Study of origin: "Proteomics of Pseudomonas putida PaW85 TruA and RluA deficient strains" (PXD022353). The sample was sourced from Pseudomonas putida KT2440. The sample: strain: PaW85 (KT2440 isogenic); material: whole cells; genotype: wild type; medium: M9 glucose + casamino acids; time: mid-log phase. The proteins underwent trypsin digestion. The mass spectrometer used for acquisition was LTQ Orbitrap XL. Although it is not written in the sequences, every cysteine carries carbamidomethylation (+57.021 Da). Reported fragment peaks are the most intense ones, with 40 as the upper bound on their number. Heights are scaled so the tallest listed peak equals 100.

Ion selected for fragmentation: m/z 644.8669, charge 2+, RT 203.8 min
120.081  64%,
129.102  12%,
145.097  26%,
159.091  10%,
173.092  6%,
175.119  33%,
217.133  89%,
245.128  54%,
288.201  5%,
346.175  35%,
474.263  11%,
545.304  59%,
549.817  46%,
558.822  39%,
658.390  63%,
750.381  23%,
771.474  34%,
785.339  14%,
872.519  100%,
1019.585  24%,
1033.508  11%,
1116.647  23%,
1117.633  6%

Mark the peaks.
175.119: y1
474.263: y4
545.304: y5
658.390: y6
771.474: y7
872.519: y8
1019.585: y9
1116.647: y10
558.822: y10^2+
173.092: b2
549.817: y10-H2O^2+
145.097: a2
217.133: int PF-CO
245.128: int PF
346.175: int PFT
120.081: imm F

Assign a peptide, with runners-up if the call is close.
TAPFTLLAEAVR, secure

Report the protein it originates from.
Diaminopimelate decarboxylase (lysA-I, Q88L58), residues 2 to 13.

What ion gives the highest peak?
The signal at m/z 872.519 is annotated y8: the last 8 residues (TLLAEAVR), charge 1+.